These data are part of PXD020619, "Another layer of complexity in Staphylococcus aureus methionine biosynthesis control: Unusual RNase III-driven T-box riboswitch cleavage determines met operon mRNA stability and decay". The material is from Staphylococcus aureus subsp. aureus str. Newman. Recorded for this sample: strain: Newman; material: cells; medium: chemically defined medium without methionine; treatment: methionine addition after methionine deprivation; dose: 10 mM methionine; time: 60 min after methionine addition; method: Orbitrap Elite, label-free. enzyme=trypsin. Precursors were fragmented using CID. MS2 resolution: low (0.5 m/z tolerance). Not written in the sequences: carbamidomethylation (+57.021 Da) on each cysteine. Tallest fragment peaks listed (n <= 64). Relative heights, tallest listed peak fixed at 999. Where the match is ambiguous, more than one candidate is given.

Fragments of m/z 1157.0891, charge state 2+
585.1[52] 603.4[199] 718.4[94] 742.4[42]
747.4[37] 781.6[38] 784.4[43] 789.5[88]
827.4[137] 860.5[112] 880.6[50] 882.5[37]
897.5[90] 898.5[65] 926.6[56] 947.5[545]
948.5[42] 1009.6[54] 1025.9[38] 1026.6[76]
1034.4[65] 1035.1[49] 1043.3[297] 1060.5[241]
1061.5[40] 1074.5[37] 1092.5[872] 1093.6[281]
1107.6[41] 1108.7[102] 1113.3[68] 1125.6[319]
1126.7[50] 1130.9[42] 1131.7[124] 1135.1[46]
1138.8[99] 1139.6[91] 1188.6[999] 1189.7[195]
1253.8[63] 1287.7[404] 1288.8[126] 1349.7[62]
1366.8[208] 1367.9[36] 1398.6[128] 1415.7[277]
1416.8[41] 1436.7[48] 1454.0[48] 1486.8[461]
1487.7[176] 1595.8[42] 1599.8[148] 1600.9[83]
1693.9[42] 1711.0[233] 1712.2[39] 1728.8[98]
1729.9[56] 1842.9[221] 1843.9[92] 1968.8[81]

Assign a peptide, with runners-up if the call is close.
{"VENKNEIAQVGAISAADEEIGR": "firm, 99%"}

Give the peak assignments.
m/z 603.4: y5
m/z 718.4: y6
m/z 789.5: y7
m/z 860.5: y8
m/z 947.5: y9
m/z 1060.5: y10
m/z 1131.7: y11
m/z 1188.6: y12
m/z 1287.7: y13
m/z 1415.7: y14
m/z 1486.8: y15
m/z 1599.8: y16
m/z 1728.8: y17
m/z 1842.9: y18
m/z 1043.3: y20(2+)
m/z 827.4: b7
m/z 898.5: b8
m/z 1026.6: b9
m/z 1125.6: b10
m/z 1253.8: b12
m/z 1366.8: b13
m/z 1454.0: b14
m/z 1595.8: b16
m/z 1711.0: b17
m/z 880.6: b8-H2O
m/z 1009.6: b9-NH3
m/z 1108.7: b10-NH3
m/z 1349.7: b13-NH3
m/z 1436.7: b14-NH3
m/z 1693.9: b17-NH3
m/z 948.5: y9 iso1
m/z 1061.5: y10 iso1
m/z 1126.7: b10 iso1
m/z 1189.7: y12 iso1
m/z 1288.8: y13 iso1
m/z 1367.9: b13 iso1
m/z 1416.8: y14 iso1
m/z 1487.7: y15 iso1
m/z 1600.9: y16 iso1
m/z 1729.9: y17 iso1
m/z 1843.9: y18 iso1

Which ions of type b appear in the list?
b7, b8, b9, b10, b12, b13, b14, b16 and b17.